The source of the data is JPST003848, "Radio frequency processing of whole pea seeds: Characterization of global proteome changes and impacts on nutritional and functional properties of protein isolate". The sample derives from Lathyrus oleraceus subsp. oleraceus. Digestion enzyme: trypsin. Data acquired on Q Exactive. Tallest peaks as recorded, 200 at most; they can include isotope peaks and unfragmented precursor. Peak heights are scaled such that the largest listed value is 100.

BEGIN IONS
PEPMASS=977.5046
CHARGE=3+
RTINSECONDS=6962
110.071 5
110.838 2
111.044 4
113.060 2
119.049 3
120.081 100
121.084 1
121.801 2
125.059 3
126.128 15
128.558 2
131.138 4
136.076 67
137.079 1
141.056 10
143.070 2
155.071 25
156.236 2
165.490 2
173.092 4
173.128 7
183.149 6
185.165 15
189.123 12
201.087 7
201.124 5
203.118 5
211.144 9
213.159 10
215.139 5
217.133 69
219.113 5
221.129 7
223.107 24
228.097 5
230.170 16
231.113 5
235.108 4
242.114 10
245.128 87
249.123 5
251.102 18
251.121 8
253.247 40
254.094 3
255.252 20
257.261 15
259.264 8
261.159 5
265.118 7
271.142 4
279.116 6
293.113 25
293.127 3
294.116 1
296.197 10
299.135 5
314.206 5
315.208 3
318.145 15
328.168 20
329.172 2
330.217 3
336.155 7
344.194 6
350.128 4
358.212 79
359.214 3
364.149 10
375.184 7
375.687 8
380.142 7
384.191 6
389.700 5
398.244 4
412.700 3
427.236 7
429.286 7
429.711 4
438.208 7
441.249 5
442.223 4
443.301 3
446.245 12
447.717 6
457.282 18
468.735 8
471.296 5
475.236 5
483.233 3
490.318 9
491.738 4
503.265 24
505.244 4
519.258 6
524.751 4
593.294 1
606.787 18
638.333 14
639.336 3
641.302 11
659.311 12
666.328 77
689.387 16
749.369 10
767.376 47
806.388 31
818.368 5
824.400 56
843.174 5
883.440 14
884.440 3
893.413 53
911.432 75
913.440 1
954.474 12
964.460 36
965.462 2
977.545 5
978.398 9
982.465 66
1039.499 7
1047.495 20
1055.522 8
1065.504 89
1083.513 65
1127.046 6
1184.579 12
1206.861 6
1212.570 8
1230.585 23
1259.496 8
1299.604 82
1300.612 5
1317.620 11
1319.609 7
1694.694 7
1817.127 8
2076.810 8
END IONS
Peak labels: 120.081 [imm(F)], 121.084 [imm(F) iso1], 126.128 [tag reporter], 131.138 [tag reporter], 136.076 [imm(Y)], 137.079 [imm(Y) iso1], 173.092 [internal AT], 173.128 [internal TV-CO], 183.149 [internal LP-CO], 185.165 [internal VL-CO], 189.123 [y2], 201.087 [internal EA], 201.124 [internal TV], 211.144 [internal LP], 213.159 [internal VL], 215.139 [internal LT], 217.133 [internal PF-CO], 219.113 [internal AF], 221.129 [internal TF-CO], 223.107 [internal SY-CO], 230.170 [cleaved tag], 231.113 [internal TF-H2O], 235.108 [internal FS], 245.128 [internal PF], 249.123 [internal TF], 251.102 [internal SY], 251.121 [internal FM-CO], 261.159 [internal FL], 265.118 [internal YT], 279.116 [internal FM], 293.113 [internal YE], 294.116 [internal YE iso1], 296.197 [internal LTV-H2O], 314.206 [internal LTV], 318.145 [internal TFS-H2O], 336.155 [internal TFS], 358.212 [internal LPF], 359.214 [internal LPF iso1], 364.149 [internal YEA], 380.142 [internal SYE], 446.245 [b2], 457.282 [internal VLPF], 471.296 [internal LPFL], 503.265 [b3], 638.333 [a4], 639.336 [a4 iso1], 666.328 [b4], 749.369 [b5-H2O], 767.376 [b5], 806.388 [b6-H2O], 824.400 [b6], 883.440 [a7], 884.440 [a7 iso1], 893.413 [b7-H2O], 911.432 [b7], 954.474 [a8], 964.460 [b8-H2O], 965.462 [b8-H2O iso1], 982.465 [b8], 1055.522 [a9], 1065.504 [b9-H2O], 1083.513 [b9], 1212.570 [b10-H2O], 1230.585 [b10], 1299.604 [b11-H2O], 1300.612 [b11-H2O iso1], 1317.620 [b11]
Assignment: [TMT6plex]-DTGYTGSATFSYEAFMLTVLPFLVA (prob. 0.90)
Bond coverage: 11 of 24
Measured neutral mass: 2929.492 Da